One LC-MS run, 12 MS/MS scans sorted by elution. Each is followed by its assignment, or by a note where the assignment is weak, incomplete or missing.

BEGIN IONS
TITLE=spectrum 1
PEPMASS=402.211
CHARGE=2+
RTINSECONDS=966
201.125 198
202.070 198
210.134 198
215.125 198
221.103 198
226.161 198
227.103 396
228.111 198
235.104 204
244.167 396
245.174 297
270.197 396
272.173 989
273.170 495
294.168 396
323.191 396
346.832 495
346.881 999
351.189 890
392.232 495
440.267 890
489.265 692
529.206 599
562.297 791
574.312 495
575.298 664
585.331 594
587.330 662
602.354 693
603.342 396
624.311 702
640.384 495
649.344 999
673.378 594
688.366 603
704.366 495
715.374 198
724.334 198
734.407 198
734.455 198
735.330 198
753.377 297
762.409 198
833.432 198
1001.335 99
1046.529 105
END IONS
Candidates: no reliable match

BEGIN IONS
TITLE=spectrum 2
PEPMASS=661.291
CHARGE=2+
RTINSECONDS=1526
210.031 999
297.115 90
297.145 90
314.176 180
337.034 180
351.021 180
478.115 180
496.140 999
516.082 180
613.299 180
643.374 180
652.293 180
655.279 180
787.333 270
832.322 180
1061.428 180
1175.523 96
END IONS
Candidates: no reliable match

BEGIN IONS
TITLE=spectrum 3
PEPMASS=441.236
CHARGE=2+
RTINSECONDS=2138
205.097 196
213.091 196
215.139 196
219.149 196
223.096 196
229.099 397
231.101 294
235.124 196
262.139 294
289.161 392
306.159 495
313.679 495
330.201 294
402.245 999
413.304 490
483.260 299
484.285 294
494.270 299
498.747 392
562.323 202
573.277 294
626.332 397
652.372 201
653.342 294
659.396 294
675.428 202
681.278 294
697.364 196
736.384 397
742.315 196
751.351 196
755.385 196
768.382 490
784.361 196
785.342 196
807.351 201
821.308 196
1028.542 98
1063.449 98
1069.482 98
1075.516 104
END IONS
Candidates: not identified

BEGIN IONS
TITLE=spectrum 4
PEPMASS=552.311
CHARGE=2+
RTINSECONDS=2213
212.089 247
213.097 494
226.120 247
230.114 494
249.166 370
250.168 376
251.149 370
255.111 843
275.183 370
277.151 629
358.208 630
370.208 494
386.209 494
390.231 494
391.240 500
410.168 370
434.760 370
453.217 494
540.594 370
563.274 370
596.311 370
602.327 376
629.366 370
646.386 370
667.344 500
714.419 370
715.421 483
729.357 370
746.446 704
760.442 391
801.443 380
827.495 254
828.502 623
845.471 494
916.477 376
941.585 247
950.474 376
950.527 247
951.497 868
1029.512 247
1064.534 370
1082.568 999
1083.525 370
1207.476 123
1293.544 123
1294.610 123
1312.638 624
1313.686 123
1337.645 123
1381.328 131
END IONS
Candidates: none found

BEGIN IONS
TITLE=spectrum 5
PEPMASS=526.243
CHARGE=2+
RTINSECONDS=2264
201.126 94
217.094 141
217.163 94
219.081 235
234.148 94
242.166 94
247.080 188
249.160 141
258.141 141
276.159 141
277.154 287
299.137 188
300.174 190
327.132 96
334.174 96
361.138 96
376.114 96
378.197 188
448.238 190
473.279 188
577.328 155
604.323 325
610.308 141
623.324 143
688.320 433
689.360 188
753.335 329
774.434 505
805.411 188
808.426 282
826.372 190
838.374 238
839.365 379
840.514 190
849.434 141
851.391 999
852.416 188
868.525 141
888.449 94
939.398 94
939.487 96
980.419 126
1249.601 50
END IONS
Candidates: {"AEYYFGSSK": "85%"}
Chemical formula: C49H66N10O16 | Intensity explained: 21% | Bonds covered: 5 of 8 | Order taken from the database: Y4-F5, G6-S7, S8-K9
Explained peaks:
ion	m/z
y2	234.148
y4	378.197
y6	688.320
y7	851.391
y8	980.419

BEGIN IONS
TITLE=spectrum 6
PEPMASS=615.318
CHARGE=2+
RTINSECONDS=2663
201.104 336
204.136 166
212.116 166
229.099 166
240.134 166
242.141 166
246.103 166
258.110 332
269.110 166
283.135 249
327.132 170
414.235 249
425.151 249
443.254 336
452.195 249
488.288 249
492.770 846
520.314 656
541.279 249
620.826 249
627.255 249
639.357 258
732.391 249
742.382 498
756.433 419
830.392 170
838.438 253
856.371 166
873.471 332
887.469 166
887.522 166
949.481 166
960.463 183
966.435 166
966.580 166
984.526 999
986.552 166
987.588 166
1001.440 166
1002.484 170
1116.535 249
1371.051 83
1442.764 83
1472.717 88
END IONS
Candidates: none found

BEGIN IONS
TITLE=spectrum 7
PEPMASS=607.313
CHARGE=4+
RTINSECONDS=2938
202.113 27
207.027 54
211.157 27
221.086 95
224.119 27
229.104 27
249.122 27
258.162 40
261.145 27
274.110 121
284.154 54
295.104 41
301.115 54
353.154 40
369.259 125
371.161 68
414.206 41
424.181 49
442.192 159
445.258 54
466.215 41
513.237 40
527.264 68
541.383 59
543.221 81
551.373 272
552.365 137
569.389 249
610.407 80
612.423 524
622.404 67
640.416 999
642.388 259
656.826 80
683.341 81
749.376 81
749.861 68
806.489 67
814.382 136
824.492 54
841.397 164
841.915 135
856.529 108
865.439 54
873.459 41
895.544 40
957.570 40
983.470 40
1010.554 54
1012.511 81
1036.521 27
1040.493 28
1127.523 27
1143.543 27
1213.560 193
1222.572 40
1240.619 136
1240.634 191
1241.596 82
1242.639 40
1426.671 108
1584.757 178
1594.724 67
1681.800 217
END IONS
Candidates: not identified

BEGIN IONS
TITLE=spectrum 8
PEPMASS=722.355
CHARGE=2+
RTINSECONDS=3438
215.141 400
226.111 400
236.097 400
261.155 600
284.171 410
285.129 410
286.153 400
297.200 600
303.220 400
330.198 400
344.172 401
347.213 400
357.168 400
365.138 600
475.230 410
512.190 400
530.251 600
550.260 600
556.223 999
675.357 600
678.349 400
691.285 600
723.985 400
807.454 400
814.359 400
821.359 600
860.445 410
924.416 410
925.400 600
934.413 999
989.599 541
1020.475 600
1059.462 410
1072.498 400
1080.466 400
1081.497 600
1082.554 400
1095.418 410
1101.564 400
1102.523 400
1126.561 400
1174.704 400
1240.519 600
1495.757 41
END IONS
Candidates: unknown

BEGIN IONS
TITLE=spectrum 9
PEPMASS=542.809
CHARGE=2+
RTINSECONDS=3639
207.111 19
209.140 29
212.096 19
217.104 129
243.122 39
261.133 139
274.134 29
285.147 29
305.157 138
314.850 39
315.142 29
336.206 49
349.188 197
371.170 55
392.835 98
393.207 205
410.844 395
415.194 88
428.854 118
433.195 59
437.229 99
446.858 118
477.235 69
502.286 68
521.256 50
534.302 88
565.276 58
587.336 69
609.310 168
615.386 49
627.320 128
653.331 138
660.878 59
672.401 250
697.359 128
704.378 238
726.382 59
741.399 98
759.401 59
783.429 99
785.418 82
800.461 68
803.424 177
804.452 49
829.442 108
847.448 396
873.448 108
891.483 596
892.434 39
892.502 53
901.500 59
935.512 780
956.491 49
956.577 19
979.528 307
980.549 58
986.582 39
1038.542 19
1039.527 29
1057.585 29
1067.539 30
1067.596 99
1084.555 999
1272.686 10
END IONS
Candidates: unidentified

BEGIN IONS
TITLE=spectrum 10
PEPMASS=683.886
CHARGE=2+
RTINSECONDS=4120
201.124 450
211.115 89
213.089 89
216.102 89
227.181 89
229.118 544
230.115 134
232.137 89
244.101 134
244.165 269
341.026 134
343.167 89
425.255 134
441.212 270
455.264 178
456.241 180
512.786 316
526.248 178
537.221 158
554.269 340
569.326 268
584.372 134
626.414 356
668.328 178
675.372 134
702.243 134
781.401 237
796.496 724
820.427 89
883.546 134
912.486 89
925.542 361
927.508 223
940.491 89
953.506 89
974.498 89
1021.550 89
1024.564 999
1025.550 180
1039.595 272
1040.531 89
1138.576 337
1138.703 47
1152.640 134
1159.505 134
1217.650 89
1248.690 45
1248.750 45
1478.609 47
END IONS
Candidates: no confident match

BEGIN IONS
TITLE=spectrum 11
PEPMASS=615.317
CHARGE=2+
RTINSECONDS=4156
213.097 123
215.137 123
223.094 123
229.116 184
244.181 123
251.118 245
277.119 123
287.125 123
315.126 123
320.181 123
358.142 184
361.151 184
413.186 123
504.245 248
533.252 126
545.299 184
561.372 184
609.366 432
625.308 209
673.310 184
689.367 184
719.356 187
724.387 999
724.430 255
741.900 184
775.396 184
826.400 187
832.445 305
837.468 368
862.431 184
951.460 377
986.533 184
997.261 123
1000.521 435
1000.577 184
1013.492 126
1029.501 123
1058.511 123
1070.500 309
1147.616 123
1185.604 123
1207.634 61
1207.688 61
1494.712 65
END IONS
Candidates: no peptide assigned

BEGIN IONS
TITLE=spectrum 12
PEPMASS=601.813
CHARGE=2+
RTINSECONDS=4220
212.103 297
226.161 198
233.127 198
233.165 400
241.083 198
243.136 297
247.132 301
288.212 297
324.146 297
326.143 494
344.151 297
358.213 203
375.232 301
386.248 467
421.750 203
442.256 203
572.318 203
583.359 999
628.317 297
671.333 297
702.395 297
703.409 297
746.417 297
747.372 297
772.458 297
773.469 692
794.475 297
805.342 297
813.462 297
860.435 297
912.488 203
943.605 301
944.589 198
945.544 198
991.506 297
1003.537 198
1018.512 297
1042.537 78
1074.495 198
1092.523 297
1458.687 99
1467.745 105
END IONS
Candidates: unassigned

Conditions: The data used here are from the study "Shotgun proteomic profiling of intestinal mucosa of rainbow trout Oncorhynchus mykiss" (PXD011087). The sample was obtained from Oncorhynchus mykiss. Experimental condition: material: posterior intestinal mucosa; treatment: mock exposure (sterile tryptic soya broth); time: 3 days post exposure; extract: FASP tryptic digest. Digestion protease: trypsin. Acquisition was done on TripleTOF 5600.